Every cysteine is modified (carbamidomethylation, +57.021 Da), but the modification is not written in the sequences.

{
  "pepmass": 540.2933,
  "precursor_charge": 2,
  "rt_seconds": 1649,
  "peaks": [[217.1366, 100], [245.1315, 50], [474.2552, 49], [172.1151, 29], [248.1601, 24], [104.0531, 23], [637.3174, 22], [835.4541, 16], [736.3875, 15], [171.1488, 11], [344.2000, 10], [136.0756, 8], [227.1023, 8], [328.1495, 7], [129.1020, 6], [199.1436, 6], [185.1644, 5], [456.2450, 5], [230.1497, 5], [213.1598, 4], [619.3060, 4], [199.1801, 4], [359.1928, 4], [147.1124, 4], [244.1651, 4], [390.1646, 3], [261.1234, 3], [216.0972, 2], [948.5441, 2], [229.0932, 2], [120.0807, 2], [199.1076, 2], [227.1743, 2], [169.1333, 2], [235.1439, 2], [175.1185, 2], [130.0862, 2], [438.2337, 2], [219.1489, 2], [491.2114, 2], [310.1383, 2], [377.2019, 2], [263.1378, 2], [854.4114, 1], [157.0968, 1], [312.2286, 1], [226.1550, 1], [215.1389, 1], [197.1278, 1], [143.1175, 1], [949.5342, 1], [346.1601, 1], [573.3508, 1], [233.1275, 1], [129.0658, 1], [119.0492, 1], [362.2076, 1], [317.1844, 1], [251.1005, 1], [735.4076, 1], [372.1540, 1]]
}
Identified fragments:
147.11	y1 +K
248.16	y2 +T
377.20	y3 +Q[Deamidated]
474.26	y4 +P
637.32	y5 +Y
736.39	y6 +V
835.45	y7 +V
948.54	y8 +L
245.13	b2 +ML
344.20	b3 +V
129.10	y1-H2O
130.09	y1-NH3
230.15	y2-H2O
359.19	y3-H2O
456.25	y4-H2O
619.31	y5-H2O
217.14	a2
171.15	VV-CO internal
185.16	LV-CO internal
199.11	PQ[Deamidated]-CO internal
199.14	VV internal
213.16	LV internal
227.10	PQ[Deamidated] internal
233.13	YP-CO internal
235.14	VY-CO internal
261.12	YP internal
263.14	VY internal
310.14	PQ[Deamidated]T-H2O internal
312.23	LVV internal
328.15	PQ[Deamidated]T internal
362.21	VVY internal
390.16	YPQ[Deamidated] internal
491.21	YPQ[Deamidated]T internal
104.05	M immonium
136.08	Y immonium
ID: MLVVYPQ[Deamidated]TK
Posterior probability: 0.99
Error: -1.1 ppm | Matched intensity: 85% | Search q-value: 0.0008 | Measured neutral mass: 1078.572 Da

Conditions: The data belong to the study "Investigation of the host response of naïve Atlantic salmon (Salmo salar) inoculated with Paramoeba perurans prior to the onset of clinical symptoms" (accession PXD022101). organism=Salmo salar. The sample: material: blood serum. Proteolysis was carried out with trypsin. How were the spectra acquired? On Q Exactive, using HCD.